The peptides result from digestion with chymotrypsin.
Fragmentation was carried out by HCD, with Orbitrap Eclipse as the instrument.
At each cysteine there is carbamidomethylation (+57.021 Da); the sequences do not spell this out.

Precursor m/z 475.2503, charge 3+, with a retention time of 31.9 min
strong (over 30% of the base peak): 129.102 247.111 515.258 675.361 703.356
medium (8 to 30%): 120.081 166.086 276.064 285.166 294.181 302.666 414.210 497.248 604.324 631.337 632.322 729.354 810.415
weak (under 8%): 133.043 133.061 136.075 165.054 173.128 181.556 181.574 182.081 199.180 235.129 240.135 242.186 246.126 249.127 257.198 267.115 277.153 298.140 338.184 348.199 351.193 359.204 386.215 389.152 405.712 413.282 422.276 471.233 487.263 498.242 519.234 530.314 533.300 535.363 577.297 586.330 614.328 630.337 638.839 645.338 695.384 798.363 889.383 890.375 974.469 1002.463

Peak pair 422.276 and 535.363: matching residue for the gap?
The two peaks differ by 113.087; this matches leucine or isoleucine (L/I), residue mass 113.084.

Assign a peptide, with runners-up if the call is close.
RQETVDCLKKF
Reliability: near certain
Other contenders: none

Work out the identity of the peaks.
mz,ion
166.086,y1
294.181,y2
422.276,y3
535.363,y4
695.384,y5
348.199,y5++
810.415,y6
405.712,y6++
285.166,b2
414.210,b3
515.258,b4
614.328,b5
729.354,b6
889.383,b7
1002.463,b8
277.153,y2-NH3
497.248,b4-H2O
249.127,b4-H2O++
386.215,a3
487.263,a4
586.330,a5
974.469,a8
389.152,internal DCL
530.314,internal CLKK
120.081,imm. F
133.043,imm. C(cam)

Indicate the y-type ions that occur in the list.
y1, y2, y3, y4, y5 and y6.

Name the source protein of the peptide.
Calcium/calmodulin-dependent protein kinase type II subunit delta (CAMK2D, Q13557), residues 284 to 294; it is shared, with other genes numbering 1.

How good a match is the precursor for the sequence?
Theory gives m/z 475.2503; the error is then +0.1 ppm.